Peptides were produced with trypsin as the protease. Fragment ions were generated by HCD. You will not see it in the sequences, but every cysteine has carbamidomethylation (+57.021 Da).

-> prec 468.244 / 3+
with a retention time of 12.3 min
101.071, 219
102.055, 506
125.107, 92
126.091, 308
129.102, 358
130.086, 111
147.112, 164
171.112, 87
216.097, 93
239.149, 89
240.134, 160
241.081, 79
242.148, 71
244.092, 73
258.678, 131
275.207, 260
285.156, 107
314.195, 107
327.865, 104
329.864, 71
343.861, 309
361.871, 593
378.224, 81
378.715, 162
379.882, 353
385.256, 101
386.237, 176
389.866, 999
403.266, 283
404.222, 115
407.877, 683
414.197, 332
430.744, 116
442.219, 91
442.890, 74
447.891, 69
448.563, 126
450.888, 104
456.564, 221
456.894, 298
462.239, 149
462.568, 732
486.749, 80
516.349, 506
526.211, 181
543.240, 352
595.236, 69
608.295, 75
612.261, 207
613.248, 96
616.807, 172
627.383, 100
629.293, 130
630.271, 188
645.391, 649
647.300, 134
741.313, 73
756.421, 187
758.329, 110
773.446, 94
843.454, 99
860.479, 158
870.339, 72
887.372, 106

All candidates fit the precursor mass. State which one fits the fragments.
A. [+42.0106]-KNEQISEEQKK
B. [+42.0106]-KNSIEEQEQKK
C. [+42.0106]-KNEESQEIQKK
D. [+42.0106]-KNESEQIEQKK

Candidate C. Per candidate, the matched b and y ions number 7 for A, 6 for B, 17 for C and 11 for D.

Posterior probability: 99%
Peaks accounted for: 101.071: immonium Q; 102.055: immonium E; 129.102: y1-H2O; 130.086: y1-NH3; 147.112: y1; 171.112: b1; 216.097: internal-SQ; 242.148: internal-IQ; 244.092: internal-NE; 258.678: y4++; 275.207: y2; 285.156: b2; 314.195: y5-H2O++; 378.224: y6-H2O++; 378.715: y6-NH3++; 385.256: y3-H2O; 386.237: y3-NH3; 403.266: y3; 414.197: b3; 430.744: y7++; 462.239: precursor-H2O+++; 462.568: precursor-NH3+++; 486.749: y8-NH3++; 516.349: y4; 526.211: b4-NH3; 543.240: b4; 608.295: y10-NH3++; 612.261: b5-H2O; 613.248: b5-NH3; 616.807: y10++; 627.383: y5-H2O; 630.271: b5; 645.391: y5; 756.421: y6-NH3; 758.329: b6; 773.446: y6; 843.454: y7-NH3; 860.479: y7; 870.339: b7-NH3; 887.372: b7